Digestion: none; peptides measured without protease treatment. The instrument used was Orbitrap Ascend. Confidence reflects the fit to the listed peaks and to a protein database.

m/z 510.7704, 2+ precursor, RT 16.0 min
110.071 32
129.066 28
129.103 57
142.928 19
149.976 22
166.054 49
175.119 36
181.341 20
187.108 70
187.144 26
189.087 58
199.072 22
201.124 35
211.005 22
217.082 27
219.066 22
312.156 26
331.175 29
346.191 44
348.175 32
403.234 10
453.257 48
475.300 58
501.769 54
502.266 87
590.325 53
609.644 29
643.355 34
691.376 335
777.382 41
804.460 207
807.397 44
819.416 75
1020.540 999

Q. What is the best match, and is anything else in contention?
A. DTITDKTAR [0.99]

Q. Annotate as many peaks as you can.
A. 1020.540 precursor, 691.376 y6, 804.460 y7, 189.087 a2, 475.300 y4, 501.769 precursor-18(2+), 590.325 y5, 453.257 y8(2+), 346.191 y6(2+), 175.119 y1, 217.082 b2, 312.156 b3-18, 199.072 b2-18

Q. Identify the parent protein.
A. Histone-lysine N-methyltransferase NSD2 (NSD2, O96028), residues 560 to 568.